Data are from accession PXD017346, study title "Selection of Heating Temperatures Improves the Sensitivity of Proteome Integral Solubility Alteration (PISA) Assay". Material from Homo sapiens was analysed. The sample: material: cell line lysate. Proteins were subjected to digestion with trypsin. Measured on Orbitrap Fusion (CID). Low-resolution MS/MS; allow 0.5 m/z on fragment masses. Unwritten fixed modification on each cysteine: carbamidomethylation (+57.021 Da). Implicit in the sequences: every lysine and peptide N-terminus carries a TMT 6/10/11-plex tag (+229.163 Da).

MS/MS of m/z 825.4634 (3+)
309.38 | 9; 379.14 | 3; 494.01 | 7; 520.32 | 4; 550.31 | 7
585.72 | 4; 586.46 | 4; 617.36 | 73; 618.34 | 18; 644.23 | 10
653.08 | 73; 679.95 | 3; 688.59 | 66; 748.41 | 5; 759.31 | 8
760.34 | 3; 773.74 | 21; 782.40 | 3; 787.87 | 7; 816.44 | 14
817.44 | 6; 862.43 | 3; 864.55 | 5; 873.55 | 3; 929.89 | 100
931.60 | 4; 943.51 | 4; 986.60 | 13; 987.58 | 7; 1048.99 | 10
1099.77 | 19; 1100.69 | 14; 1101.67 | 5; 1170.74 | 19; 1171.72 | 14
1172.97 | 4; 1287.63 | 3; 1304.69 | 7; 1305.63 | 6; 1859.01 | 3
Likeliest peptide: EMMLVTSGAVAFGKQRLR with a sodium ion in place of a proton (+21.982 Da); the site is not settled
Estimated probability: 0.40
Also possible: nothing close
Observed mass: 2473.368 Da
Peak identities: 929.89 -> y5 | 986.60 -> y6 +G | 494.01 -> y6^2 | 586.46 -> b9^2 | 773.74 -> b13^2 | 644.23 -> y9-NH3^2 | 987.58 -> y6 isotope